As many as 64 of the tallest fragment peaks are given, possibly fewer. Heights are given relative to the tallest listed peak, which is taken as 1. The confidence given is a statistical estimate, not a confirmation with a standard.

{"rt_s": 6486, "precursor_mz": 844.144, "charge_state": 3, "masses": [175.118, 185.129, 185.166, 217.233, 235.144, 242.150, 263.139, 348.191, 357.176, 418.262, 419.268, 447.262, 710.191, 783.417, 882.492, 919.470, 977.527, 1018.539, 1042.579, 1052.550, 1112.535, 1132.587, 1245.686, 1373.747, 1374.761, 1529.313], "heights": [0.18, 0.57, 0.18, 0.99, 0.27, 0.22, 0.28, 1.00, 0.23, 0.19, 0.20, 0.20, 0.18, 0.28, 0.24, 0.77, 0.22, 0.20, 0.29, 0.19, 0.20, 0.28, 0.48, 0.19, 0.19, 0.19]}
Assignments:
b2	185.13
int YV-CO	235.14
int LQ	242.15
int YV	263.14
b3	348.19
int LQD	357.18
y4	418.26
b4	447.26
y9	919.47
y19-NH3²⁺	977.53
y10	1018.54
y20²⁺	1042.58
y11	1132.59
y12	1245.69
y13	1373.75
y13 13C	1374.76
Possible peptides:
1) ALYVLQDAGLIKLNVSGDELATVK, 90%
Modifications: none
Monoisotopic mass: 2529.4054 Da
Explained intensity: 66%
Backbone bonds with an ion: 9 of 23
Observed mass: 2529.410 Da

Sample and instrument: The sample material stems from Streptococcus mutans serotype C. Recorded for this sample: material: cytoplasmic membrane; medium: Terleckyj defined medium; genotype: sfp deletion. Peptides were generated by digestion with trypsin. For these measurements the instrument was Q Exactive HF.